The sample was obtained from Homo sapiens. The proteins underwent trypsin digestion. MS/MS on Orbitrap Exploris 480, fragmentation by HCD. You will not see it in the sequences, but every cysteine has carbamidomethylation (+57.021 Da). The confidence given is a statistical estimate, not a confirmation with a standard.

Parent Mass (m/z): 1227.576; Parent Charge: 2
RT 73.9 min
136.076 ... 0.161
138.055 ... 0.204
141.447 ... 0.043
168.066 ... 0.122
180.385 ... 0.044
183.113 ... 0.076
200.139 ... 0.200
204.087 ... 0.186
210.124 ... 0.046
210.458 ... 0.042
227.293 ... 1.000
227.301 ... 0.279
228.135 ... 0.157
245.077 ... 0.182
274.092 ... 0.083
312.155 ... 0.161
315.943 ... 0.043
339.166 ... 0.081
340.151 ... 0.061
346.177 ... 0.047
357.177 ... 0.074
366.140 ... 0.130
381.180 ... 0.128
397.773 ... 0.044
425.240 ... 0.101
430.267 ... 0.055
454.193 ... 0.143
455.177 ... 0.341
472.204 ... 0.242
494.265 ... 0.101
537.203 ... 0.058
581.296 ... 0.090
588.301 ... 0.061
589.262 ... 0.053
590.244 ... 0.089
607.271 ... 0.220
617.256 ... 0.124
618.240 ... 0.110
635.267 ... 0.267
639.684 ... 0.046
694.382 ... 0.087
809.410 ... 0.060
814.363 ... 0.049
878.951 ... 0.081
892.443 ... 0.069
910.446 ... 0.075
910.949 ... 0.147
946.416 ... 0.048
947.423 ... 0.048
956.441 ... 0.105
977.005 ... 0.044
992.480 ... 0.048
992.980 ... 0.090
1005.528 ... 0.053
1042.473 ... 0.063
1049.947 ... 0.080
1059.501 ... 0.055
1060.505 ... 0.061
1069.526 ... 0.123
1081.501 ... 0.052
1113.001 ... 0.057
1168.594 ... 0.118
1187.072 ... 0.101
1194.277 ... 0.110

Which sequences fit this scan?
{"QVEDYPVDLYYLM(ox)DLSLSM(ox)K": 0.99}

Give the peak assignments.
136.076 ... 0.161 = imm Y
138.055 ... 0.204 = n/a
141.447 ... 0.043 = n/a
168.066 ... 0.122 = n/a
180.385 ... 0.044 = n/a
183.113 ... 0.076 = n/a
200.139 ... 0.200 = a_2
204.087 ... 0.186 = n/a
210.124 ... 0.046 = b_2-H2O
210.458 ... 0.042 = n/a
227.293 ... 1.000 = n/a
227.301 ... 0.279 = n/a
228.135 ... 0.157 = b_2
245.077 ... 0.182 = n/a
274.092 ... 0.083 = n/a
312.155 ... 0.161 = PVD internal
315.943 ... 0.043 = n/a
339.166 ... 0.081 = b_3-H2O
340.151 ... 0.061 = b_3-NH3
346.177 ... 0.047 = n/a
357.177 ... 0.074 = b_3
366.140 ... 0.130 = n/a
381.180 ... 0.128 = y_3
397.773 ... 0.044 = n/a
425.240 ... 0.101 = PVDL internal
430.267 ... 0.055 = y_4-CH4SO
454.193 ... 0.143 = b_4-H2O
455.177 ... 0.341 = b_4-NH3
472.204 ... 0.242 = b_4
494.265 ... 0.101 = y_4
537.203 ... 0.058 = n/a
581.296 ... 0.090 = y_5
588.301 ... 0.061 = PVDLY internal
589.262 ... 0.053 = n/a
590.244 ... 0.089 = n/a
607.271 ... 0.220 = a_5
617.256 ... 0.124 = b_5-H2O
618.240 ... 0.110 = b_5-NH3
635.267 ... 0.267 = b_5
639.684 ... 0.046 = n/a
694.382 ... 0.087 = y_6
809.410 ... 0.060 = y_7
814.363 ... 0.049 = b_7-NH3
878.951 ... 0.081 = n/a
892.443 ... 0.069 = y_8-CH4SO
910.446 ... 0.075 = y_15++
910.949 ... 0.147 = y_15++ isotope
946.416 ... 0.048 = b_8
947.423 ... 0.048 = b_8 isotope
956.441 ... 0.105 = y_8
977.005 ... 0.044 = n/a
992.480 ... 0.048 = n/a
992.980 ... 0.090 = n/a
1005.528 ... 0.053 = y_9-CH4SO
1042.473 ... 0.063 = b_9-NH3
1049.947 ... 0.080 = n/a
1059.501 ... 0.055 = b_9
1060.505 ... 0.061 = b_9 isotope
1069.526 ... 0.123 = y_9
1081.501 ... 0.052 = n/a
1113.001 ... 0.057 = n/a
1168.594 ... 0.118 = y_10-CH4SO
1187.072 ... 0.101 = n/a
1194.277 ... 0.110 = n/a

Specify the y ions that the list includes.
y3, y4, y5, y6, y7, y8, y9 and y15.